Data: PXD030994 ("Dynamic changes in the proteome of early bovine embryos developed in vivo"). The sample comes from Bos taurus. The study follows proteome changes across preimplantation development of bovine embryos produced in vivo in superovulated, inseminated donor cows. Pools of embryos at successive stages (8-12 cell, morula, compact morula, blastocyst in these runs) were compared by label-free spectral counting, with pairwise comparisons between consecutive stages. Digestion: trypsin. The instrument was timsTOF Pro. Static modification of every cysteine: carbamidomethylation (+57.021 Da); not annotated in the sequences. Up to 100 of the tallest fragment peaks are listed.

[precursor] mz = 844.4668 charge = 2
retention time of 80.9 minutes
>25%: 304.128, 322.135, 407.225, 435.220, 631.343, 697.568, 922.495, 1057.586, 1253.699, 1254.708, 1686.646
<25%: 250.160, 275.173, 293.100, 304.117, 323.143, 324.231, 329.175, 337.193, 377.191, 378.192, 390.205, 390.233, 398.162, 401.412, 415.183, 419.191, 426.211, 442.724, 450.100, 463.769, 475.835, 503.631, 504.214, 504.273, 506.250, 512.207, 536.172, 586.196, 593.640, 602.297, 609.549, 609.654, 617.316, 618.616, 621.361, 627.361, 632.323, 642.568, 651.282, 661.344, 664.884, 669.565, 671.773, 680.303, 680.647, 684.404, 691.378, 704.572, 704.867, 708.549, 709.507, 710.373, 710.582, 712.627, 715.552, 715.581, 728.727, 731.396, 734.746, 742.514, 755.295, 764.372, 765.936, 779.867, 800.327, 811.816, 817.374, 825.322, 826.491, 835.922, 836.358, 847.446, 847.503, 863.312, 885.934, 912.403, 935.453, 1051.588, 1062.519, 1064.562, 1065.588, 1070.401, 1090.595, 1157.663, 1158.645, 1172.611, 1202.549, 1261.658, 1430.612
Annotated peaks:
| m/z | ion |
|---|---|
| 304.128 | b_3-H2O |
| 322.135 | b_3 |
| 407.225 | a_4 |
| 435.220 | b_4 |
| 627.361 | y_12++ |
| 631.343 | b_6 |
| 661.344 | y_6 |
| 710.373 | b_7-H2O |
| 847.446 | y_8 |
| 1057.586 | y_10 |
| 1253.699 | y_12 |
Plausible peptides:
#1 GTYIPVPLVSELQSGK - 0.90
Precursor mass error: -0.1 ppm; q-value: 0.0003; Species: Bos taurus; Measured neutral mass: 1686.919 Da; Stretches of unproven order: G1-Y3, P5-V6, P7-L8, V9-S10, E11-K16